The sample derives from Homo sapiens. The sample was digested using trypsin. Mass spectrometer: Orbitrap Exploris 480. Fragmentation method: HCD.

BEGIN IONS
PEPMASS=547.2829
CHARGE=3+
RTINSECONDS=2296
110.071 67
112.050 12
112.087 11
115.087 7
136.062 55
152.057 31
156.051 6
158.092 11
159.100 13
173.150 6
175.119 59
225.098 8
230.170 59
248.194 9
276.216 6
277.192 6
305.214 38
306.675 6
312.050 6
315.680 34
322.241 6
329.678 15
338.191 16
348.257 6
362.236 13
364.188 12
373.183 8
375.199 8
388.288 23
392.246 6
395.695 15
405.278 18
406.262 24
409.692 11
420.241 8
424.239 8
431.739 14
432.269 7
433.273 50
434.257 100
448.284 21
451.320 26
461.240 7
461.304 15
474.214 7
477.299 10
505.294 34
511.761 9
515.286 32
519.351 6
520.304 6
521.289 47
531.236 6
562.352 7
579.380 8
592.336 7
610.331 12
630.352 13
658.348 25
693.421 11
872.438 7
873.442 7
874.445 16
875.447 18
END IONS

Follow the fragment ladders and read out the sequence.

A neutral mass of 1638.827 Da follows from the precursor at m/z 547.2829 with charge 3+.

y ladder (C-terminus first), start = water + proton (19.018):
y1 451.320: +432.302 = K(+304.21)
y2 579.380: +128.060 = Q
y3 693.421: +114.041 = N
Step from the final y ion to the whole peptide (MH+): 946.41 = a stretch that the mass alone does not identify

In the b series, reading runs from the N-terminus and begins at a proton (1.007):
b1 434.257: +433.250 = E with the terminal +304.21
b2 521.289: +87.032 = S
b3 658.348: +137.059 = H

The complement of y 693.421 lies 289.07 from b 658.348: maybe C(+57.02) + E; order not shown

That gives [+304.2071]-ESH[289.07]NQK[+304.2071]; these steps do not settle the rest.

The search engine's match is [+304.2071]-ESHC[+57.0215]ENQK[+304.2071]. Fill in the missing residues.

The gap of 289.07 is C[+57.0215]E, calculated 289.073.
Whole peptide: calculated 1638.828 Da, measured 1638.827.

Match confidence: 99%
Assignments:
y1: 451.320
y2: 579.380
y3: 693.421
b1: 434.257
b2: 521.289
b3: 658.348
b3++: 329.678
b4++: 409.692
b5++: 474.214
b6++: 531.236
y2-NH3: 562.352
a1: 406.262
a3: 630.352
imm H: 110.071
tag ion: 305.214